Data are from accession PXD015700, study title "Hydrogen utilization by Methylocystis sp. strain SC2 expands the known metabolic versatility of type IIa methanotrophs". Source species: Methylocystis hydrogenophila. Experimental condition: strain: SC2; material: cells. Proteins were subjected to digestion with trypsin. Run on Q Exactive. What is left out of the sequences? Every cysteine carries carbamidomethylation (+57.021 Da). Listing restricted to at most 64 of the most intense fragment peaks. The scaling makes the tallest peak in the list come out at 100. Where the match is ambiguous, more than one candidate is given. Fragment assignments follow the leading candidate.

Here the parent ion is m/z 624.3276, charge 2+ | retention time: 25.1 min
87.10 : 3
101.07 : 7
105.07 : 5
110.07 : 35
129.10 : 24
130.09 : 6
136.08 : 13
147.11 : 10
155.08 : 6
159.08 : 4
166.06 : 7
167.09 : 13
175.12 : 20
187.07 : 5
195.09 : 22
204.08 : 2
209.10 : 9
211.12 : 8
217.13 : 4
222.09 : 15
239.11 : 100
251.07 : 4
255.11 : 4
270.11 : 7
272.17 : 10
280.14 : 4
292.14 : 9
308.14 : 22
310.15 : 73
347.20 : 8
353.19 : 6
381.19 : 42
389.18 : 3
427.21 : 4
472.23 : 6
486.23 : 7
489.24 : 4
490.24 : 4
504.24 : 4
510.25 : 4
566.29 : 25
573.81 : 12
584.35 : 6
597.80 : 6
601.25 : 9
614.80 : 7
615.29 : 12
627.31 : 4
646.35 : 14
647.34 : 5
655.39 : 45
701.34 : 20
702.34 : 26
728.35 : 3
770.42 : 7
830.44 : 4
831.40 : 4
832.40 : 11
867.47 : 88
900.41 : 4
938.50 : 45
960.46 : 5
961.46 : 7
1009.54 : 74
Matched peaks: 175.12: y1 | 584.35: y6 | 655.39: y7 | 770.42: y8 | 867.47: y9 | 938.50: y10 | 1009.54: y11 | 573.81: y12 2+ | 239.11: b2 | 310.15: b3 | 381.19: b4 | 292.14: b3-H2O | 211.12: a2 | 353.19: a4 | 159.08: int(DA-CO) | 187.07: int(DA) | 209.10: int(HA) | 280.14: int(HAA) | 110.07: immonium H
Best hit: THAAPDAPIGAAR, 99%
PTMs: none
Calculated monoisotopic mass: 1246.6418 Da
Matched intensity: 60%
Cleavages seen: 8 of 12